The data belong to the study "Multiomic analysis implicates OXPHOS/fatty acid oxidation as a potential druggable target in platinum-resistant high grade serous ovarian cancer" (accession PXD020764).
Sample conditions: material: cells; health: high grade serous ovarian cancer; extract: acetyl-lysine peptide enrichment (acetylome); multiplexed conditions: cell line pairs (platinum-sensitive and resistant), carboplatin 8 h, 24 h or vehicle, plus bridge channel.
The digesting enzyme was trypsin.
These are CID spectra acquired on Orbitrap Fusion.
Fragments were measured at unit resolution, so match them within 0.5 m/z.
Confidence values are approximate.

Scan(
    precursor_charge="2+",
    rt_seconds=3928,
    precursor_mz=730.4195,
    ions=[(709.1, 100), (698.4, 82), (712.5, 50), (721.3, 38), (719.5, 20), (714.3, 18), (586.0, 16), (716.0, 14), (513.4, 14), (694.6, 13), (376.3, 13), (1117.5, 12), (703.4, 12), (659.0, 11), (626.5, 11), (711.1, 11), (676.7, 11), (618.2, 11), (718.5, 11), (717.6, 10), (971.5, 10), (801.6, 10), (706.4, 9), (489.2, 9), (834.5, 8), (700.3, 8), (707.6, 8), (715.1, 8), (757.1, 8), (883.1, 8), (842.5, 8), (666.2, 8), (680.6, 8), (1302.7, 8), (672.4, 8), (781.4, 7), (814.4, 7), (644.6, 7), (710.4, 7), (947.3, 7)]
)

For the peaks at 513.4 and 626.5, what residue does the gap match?
The distance between the peaks is 113.1, which fits the residue mass of leucine or isoleucine (L/I), 113.1.

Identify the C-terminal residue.
Arginine, R.

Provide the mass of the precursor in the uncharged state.
Using (m/z − 1.00728) × 2, the mass is 1458.824 Da.

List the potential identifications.
[+229.1629]-LK[+42.0106]LSEELSGGR
How sure: 0.99

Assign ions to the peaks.
| m/z | ion |
|---|---|
| 376.3 | y4 |
| 489.2 | y5 |
| 513.4 | b2 |
| 618.2 | y6 |
| 626.5 | b3 |
| 721.3 | precursor-H2O++ |
| 814.4 | a5 |
| 834.5 | y8 |
| 842.5 | b5 |
| 947.3 | y9 |
| 971.5 | b6 |
| 1117.5 | y10 |

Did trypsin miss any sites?
The peptide contains none.